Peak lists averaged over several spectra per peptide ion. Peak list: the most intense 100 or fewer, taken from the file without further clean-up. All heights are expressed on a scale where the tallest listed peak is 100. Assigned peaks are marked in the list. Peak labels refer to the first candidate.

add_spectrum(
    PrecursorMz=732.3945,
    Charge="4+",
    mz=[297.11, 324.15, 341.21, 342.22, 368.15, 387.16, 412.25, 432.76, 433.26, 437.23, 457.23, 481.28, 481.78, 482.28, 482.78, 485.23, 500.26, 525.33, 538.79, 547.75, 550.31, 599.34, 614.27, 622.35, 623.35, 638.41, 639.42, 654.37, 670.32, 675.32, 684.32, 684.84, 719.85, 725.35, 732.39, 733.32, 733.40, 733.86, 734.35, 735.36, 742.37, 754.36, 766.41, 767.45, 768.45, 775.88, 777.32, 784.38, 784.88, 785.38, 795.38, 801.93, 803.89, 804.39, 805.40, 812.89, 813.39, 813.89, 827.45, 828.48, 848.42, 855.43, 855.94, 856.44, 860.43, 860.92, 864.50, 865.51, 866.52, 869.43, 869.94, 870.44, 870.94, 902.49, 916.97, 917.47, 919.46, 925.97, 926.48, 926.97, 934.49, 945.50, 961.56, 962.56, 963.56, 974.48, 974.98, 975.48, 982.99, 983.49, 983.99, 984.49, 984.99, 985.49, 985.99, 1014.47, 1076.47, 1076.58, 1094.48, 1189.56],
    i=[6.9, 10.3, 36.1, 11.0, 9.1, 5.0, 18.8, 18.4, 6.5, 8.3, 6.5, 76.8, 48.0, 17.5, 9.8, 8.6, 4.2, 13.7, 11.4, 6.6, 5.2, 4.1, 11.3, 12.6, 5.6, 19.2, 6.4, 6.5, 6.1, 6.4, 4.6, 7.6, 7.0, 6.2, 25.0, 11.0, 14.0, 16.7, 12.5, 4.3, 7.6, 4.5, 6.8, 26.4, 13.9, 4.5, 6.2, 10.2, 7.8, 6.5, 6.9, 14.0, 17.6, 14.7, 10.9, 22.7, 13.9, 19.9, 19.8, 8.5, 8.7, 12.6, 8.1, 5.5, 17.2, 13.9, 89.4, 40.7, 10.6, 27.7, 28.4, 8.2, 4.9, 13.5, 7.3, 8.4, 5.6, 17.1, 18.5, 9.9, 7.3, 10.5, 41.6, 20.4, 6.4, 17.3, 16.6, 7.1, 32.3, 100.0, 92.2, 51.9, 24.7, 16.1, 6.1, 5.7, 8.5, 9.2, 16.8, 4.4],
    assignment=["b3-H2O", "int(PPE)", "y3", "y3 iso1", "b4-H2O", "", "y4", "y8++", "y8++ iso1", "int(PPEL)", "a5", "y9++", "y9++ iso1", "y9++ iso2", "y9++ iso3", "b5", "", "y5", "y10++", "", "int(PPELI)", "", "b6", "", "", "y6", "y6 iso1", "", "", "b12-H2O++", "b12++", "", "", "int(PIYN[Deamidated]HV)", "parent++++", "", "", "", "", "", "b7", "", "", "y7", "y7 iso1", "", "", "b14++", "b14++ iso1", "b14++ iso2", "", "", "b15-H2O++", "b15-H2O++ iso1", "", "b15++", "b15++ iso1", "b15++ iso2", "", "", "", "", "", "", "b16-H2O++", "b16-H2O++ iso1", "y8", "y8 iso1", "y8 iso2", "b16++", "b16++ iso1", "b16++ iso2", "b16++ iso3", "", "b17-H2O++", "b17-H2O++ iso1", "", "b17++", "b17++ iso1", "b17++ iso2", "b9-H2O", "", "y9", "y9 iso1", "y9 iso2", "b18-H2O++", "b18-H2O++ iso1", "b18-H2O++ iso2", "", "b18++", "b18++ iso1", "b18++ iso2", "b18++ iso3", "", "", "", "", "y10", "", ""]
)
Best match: EGQAVEKPIYN[Deamidated]HVTGLLDPPELIAPPK - 99%
Modifications: deamidation on N11; Elemental formula: C134H212N32O41; Theoretical neutral mass: 2925.5488 Da; Backbone bonds with an ion: 15 of 26

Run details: Species of origin: Zea mays. Ion dissociation was performed by CID.